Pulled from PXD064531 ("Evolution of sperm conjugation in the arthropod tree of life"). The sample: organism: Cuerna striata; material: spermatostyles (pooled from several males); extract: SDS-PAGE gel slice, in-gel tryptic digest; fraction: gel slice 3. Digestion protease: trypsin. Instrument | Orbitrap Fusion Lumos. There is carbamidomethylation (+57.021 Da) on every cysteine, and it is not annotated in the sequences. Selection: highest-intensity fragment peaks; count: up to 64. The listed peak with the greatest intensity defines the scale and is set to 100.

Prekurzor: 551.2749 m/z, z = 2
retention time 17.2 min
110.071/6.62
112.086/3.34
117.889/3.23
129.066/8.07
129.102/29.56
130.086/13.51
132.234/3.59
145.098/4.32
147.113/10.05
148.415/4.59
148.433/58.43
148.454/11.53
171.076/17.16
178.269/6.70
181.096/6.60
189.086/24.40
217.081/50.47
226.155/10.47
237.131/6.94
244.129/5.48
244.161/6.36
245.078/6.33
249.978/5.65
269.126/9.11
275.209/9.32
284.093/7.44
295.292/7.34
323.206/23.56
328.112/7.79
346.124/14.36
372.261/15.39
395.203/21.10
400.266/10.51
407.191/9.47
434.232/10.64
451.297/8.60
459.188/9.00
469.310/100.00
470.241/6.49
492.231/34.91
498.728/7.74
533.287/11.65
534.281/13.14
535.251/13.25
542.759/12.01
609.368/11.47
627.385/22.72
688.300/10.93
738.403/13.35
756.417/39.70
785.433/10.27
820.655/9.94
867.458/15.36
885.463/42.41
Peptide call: TDEEGTPPKK
Conf.: 99%
Modifications: none
Precursor error: +0.3 ppm
Intensity explained: 61%
Bond coverage: 7 of 9
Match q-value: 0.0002
What each peak is: 469.310: y4; 217.081: b2; 885.463: y8; 756.417: y7; 492.231: y9-NH3^2; 129.102: y1-H2O; 189.086: a2; 323.206: int. PPK; 627.385: y6; 372.261: y3; 867.458: y8-H2O; 346.124: b3; 130.086: y1-NH3; 738.403: y7-H2O; 542.759: precursor-NH3^2; 609.368: y6-H2O; 434.232: y8-H2O^2; 226.155: int. PK; 147.113: y1; 275.209: y2; 328.112: b3-H2O; 245.078: int. DE